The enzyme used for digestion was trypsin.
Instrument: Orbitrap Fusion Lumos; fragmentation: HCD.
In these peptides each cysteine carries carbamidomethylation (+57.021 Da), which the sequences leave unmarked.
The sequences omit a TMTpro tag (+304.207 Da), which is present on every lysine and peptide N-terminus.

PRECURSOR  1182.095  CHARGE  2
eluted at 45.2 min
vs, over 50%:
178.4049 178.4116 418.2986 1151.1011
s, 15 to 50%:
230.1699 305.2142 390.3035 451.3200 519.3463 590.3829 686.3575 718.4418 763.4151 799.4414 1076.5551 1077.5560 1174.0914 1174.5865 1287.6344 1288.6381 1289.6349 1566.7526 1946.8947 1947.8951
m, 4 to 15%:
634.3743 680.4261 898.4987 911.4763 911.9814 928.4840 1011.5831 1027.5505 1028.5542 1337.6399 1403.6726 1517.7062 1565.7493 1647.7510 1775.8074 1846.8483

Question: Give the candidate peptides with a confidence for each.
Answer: ITAQENDMEVELPAAANSR - 99%

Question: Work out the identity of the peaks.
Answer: 686.3575 = y7; 799.4414 = y8; 928.4840 = y9; 1027.5505 = y10; 1287.6344 = y12; 418.2986 = b1; 519.3463 = b2; 590.3829 = b3; 718.4418 = b4; 1076.5551 = b7; 390.3035 = a1; 305.2142 = tag ion; 1028.5542 = y10 isotope; 1077.5560 = b7 isotope

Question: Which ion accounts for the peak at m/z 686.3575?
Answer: For m/z 686.3575, the assignment is y7: the last 7 residues (PAAANSR), charge 1+.

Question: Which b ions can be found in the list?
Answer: b1, b2, b3, b4 and b7.